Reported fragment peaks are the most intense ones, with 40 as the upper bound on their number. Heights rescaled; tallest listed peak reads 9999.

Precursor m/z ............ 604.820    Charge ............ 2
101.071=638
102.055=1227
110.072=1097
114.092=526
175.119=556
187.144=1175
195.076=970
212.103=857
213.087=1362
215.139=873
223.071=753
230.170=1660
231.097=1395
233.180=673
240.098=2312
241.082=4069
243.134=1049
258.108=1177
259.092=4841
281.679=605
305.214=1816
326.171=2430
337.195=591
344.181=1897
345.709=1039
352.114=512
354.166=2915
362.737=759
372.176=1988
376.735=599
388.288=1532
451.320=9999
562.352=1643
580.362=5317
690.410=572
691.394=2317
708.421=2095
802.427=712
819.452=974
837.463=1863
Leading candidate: ELEEQEK(tmtpro)
Probability correct: 50%
Other possibilities: EIEEQEK(tmtpro) [50%]
Precursor neutral mass: 1207.625 Da
Peak annotations, assuming the first: {"Q immonium": 101.071, "a1": 102.055, "a2": 215.139, "EE-CO internal": 231.097, "EQ-H2O internal": 240.098, "EE-H2O internal": 241.082, "b2": 243.134, "EQ internal": 258.108, "EE internal": 259.092, "whole tag": 305.214, "a3": 344.181, "b3-H2O": 354.166, "b3": 372.176, "y1": 451.320, "y2-H2O": 562.352, "y2": 580.362, "y3-H2O": 690.410, "y3-NH3": 691.394, "y3": 708.421, "y4-H2O": 819.452, "y4": 837.463}

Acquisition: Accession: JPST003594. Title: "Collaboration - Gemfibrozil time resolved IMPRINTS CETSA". The sample is from Homo sapiens. The sample: strain: PC3; fraction: 12. The digest was prepared with trypsin. Instrument: Q Exactive, HCD.